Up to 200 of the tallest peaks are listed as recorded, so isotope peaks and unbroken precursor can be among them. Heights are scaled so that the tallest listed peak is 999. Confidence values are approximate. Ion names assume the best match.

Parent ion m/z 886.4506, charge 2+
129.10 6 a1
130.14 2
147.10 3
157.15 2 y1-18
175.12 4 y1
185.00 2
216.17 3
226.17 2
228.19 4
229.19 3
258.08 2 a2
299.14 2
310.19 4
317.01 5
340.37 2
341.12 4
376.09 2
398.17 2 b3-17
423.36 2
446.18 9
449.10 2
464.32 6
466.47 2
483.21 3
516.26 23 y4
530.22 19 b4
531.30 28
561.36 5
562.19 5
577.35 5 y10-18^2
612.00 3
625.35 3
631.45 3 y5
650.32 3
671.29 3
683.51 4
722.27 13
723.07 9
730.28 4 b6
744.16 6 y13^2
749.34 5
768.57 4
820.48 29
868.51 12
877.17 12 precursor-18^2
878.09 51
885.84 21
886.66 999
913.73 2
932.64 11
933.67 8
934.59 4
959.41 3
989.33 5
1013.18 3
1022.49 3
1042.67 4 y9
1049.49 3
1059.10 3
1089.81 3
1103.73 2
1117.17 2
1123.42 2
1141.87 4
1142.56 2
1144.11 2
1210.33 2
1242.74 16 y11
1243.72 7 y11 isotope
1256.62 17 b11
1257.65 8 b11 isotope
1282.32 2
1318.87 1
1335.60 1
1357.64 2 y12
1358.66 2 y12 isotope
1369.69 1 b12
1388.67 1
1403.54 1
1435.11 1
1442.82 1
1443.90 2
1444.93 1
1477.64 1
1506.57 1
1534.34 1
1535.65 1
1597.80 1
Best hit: REEDAEKAVIDLNNR
Certainty: 99%
Competing matches: none in contention
Molecular formula: C72H122N24O28
Theoretical neutral mass: 1770.8860 Da
Matched intensity: 10%
Bonds covered: 8 of 14
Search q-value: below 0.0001
Protein match: Splicing factor U2AF 35 kDa subunit (U2af1, Q9D883)
Protein's organism: Mus musculus
Precursor neutral mass: 1770.887 Da

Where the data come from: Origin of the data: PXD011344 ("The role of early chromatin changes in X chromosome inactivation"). The sample material stems from Mus musculus. The peptides come from proteins digested with trypsin. The spectra come from Orbitrap Fusion, and fragmentation was by HCD. The fragment scans are low resolution (about ±0.5 m/z).